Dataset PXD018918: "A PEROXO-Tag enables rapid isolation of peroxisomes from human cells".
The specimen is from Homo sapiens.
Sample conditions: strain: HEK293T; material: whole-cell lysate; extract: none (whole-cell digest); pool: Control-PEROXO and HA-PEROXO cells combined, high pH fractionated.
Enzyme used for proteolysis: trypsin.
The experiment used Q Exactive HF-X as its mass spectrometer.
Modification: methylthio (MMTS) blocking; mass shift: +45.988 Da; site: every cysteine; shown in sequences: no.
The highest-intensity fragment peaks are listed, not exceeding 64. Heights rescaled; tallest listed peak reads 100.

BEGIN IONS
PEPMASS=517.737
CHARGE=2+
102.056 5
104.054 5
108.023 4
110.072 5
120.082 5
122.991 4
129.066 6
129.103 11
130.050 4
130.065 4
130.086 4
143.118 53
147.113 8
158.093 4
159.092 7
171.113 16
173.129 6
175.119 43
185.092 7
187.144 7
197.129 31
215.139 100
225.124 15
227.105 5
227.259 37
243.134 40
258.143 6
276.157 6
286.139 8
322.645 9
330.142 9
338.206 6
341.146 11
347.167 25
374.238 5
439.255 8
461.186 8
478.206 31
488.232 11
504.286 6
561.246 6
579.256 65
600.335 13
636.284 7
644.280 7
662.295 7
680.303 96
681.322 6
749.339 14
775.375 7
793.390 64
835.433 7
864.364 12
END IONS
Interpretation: AVDCPENIK - very high
Formula: C42H71N11O15S2
Backbone bonds with an ion: 5 of 8
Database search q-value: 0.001
From protein: Serine/threonine-protein kinase Chk1 (CHEK1, O14757)
Location: 45-53
Species: Homo sapiens
Peak labels:
| m/z | ion |
|---|---|
| 147.113 | y1 +K |
| 374.238 | y3 +NI |
| 600.335 | y5 +PE |
| 749.339 | y6 +C |
| 864.364 | y7 +D |
| 171.113 | b2 +AV |
| 286.139 | b3 +D |
| 129.103 | y1-H2O |
| 130.086 | y1-NH3 |
| 143.118 | a2 |
| 258.143 | a3 |
| 102.056 | immonium E |